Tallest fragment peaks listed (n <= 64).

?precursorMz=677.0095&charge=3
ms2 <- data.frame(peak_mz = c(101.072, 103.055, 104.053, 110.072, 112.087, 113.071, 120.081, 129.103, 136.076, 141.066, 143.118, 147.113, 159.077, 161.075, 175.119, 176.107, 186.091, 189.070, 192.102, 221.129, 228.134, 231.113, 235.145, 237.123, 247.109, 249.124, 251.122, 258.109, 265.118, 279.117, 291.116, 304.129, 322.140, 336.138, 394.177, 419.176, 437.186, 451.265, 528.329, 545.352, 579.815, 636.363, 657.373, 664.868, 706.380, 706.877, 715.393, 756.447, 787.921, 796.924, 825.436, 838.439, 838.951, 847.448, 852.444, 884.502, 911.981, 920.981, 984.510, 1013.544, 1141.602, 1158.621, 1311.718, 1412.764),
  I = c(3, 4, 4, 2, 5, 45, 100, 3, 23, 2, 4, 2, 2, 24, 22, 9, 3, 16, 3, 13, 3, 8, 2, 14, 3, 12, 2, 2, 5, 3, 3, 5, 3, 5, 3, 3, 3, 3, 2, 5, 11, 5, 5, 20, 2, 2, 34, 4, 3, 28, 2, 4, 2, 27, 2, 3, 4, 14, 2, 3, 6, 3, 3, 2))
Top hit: GMFTYTGLGAEQVETLRR (confident, 99%)
Modified residues: none | Formula: C88H141N25O28S | Error: -1.6 ppm | Matched intensity: 83% | Bond coverage: 10 of 17 | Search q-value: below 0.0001 | Protein's organism: Bordetella bronchiseptica | Measured neutral mass: 2028.007 Da
Fragment assignments:
175.12 y1
545.35 y4
451.27 y7++
1158.62 y10
579.82 y10++
636.36 y11++
664.87 y12++
715.39 y13++
796.92 y14++
847.45 y15++
920.98 y16++
189.07 b2
336.14 b3
437.19 b4
528.33 y4-NH3
657.37 y5-NH3
884.50 y7-NH3
1013.54 y8-NH3
1141.60 y10-NH3
706.38 y13-H2O++
706.88 y13-NH3++
787.92 y14-H2O++
838.44 y15-H2O++
911.98 y16-H2O++
419.18 b4-H2O
161.08 a2
141.07 internal TG-H2O
159.08 internal TG
221.13 internal FT-CO
228.13 internal QV
231.11 internal FT-H2O
237.12 internal TY-CO
247.11 internal TY-H2O
249.12 internal FT
251.12 internal MF-CO
258.11 internal EQ
265.12 internal TY
279.12 internal MF
304.13 internal YTG-H2O
322.14 internal YTG
101.07 Imm-Q
104.05 Imm-M
112.09 Imm-R-NH3
120.08 Imm-F
136.08 Imm-Y

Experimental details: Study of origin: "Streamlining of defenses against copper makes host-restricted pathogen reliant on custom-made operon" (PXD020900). Sample species: Bordetella bronchiseptica. Recorded for this sample: material: cells; medium: Stainer-Scholte medium. The peptides result from digestion with trypsin. Acquisition instrument: Q Exactive.